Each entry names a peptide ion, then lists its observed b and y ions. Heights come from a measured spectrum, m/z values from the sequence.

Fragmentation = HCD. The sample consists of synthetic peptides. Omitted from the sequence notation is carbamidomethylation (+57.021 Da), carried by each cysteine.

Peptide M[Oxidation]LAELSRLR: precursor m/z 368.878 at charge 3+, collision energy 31
175.119/24 (y1)
261.127/1 (b2)
266.172/10 (y4^2)
288.203/7 (y2)
322.714/25 (y5^2)
387.235/23 (y6^2)
422.754/100 (y7^2)
479.296/30 (y8^2)
531.336/3 (y4)
644.420/1 (y5)
773.463/2 (y6)

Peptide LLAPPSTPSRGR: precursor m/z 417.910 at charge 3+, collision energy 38
175.119/7 (y1)
227.175/29 (b2)
232.140/3 (y2)
286.667/5 (y5^2)
298.213/1 (b3)
337.191/4 (y6^2)
380.707/12 (y7^2)
429.233/100 (y8^2)
477.759/48 (y9^2)
513.278/21 (y10^2)
569.820/2 (y11^2)
572.326/12 (y5)
673.374/3 (y6)
760.406/8 (y7)
857.459/21 (y8)

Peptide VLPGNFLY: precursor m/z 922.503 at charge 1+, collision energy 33
213.160/5 (b2)
295.165/4 (y2)
367.234/3 (b4)
628.345/13 (b6)
710.351/100 (y6)
741.429/2 (b7)
823.435/3 (y7)

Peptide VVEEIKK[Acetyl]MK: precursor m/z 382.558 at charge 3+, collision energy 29
147.113/31 (y1)
199.144/20 (b2)
278.153/22 (y2)
288.681/7 (y4^2)
328.187/2 (b3)
345.223/33 (y5^2)
409.744/21 (y6^2)
448.259/94 (y3)
474.265/93 (y7^2)
500.281/3 (b8^2)
523.799/100 (y8^2)
576.354/93 (y4)
689.438/66 (y5)
818.480/75 (y6)
947.523/32 (y7)

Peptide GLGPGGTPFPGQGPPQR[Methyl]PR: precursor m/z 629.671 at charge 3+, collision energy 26
171.113/4 (b2)
228.134/4 (b3)
382.208/2 (b5)
411.241/1 (y7^2)
439.230/2 (b6)
540.278/2 (b7)
552.307/6 (y10^2)
625.841/2 (y11^2)
674.368/100 (y12^2)
724.891/12 (y13^2)
753.402/15 (y14^2)
781.913/19 (y15^2)
830.439/14 (y16^2)
858.950/17 (y17^2)

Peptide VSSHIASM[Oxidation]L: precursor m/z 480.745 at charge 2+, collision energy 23
132.102/44 (y1)
187.108/20 (b2)
279.137/30 (y2)
298.164/2 (b6^2)
341.680/6 (b7^2)
366.169/35 (y3)
411.199/15 (b4)
415.197/96 (b8^2)
437.206/12 (y4)
524.283/28 (b5)
550.291/5 (y5)
595.320/52 (b6)
682.352/44 (b7)
687.349/2 (y6)
774.381/25 (y7)
829.387/100 (b8)
861.413/40 (y8)

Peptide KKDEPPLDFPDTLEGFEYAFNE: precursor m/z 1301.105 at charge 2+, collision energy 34
148.060/8 (y1)
257.197/27 (b2)
262.103/83 (y2)
372.224/33 (b3)
409.172/49 (y3)
480.209/19 (y4)
501.267/100 (b4)
641.819/2 (b11^2)
643.272/19 (y5)
692.343/5 (b12^2)
695.372/6 (b6)
748.885/7 (b13^2)
772.315/5 (y6)
808.456/31 (b7)
813.406/12 (b14^2)
841.917/18 (b15^2)
915.451/21 (b16^2)
923.483/80 (b8)
976.405/3 (y8)
979.973/41 (b17^2)
1061.504/21 (b18^2)
1070.552/58 (b9)
1097.023/29 (b19^2)
1167.604/2 (b10)
1170.557/10 (b20^2)
1282.631/2 (b11)

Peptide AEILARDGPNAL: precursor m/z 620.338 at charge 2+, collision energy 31
132.102/7 (y1)
201.087/100 (b2)
203.139/14 (y2)
314.171/50 (b3)
414.235/9 (y4)
427.255/8 (b4)
742.384/25 (y7)
769.420/14 (b7)
813.421/78 (y8)
826.442/25 (b8)
926.505/94 (y9)
1037.537/13 (b10)
1039.589/38 (y10)
1108.575/10 (b11)

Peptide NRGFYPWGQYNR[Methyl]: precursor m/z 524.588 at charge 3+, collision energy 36
189.135/11 (y1)
271.151/3 (b2)
303.178/6 (y2)
328.173/3 (b3)
368.182/4 (b6^2)
461.222/1 (b7^2)
466.241/19 (y3)
467.730/3 (y7^2)
475.241/32 (b4)
489.733/2 (b8^2)
594.299/13 (y4)
635.294/2 (b10^2)
638.305/100 (b5)
651.321/82 (y5)
735.357/2 (b6)
837.400/27 (y6)
921.437/2 (b7)
934.453/8 (y7)
978.458/2 (b8)

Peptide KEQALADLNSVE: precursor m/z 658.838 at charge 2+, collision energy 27
148.060/67 (y1)
247.129/67 (y2)
258.145/4 (b2)
334.161/11 (y3)
378.698/6 (b7^2)
386.203/11 (b3)
435.240/11 (b8^2)
448.204/7 (y4)
457.241/17 (b4)
492.261/20 (b9^2)
535.777/100 (b10^2)
561.288/4 (y5)
570.325/56 (b5)
585.312/4 (b11^2)
641.362/43 (b6)
747.352/4 (y7)
756.389/44 (b7)
869.473/46 (b8)
983.516/31 (b9)
1070.548/69 (b10)
1169.616/13 (b11)

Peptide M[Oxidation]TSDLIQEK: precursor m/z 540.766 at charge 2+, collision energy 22
147.113/15 (y1)
249.090/68 (b2)
276.155/32 (y2)
336.122/4 (b3)
404.214/55 (y3)
451.149/15 (b4)
517.298/30 (y4)
564.233/17 (b5)
630.382/19 (y5)
677.317/17 (b6)
745.409/30 (y6)
805.376/11 (b7)
832.441/100 (y7)
933.489/23 (y8)
934.419/9 (b8)

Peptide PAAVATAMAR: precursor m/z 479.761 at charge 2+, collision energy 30
169.097/56 (b2)
175.119/12 (y1)
240.134/70 (b3)
246.156/3 (y2)
339.203/15 (b4)
377.197/3 (y3)
410.240/4 (b5)
448.234/12 (y4)
549.281/36 (y5)
620.318/100 (y6)
719.387/49 (y7)
790.424/99 (y8)
861.461/58 (y9)

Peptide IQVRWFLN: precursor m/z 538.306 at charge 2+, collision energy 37
133.061/100 (y1)
242.150/38 (b2)
246.145/20 (y2)
497.319/39 (b4)
683.399/31 (b5)
830.467/83 (b6)
834.462/65 (y6)
943.551/17 (b7)
962.521/48 (y7)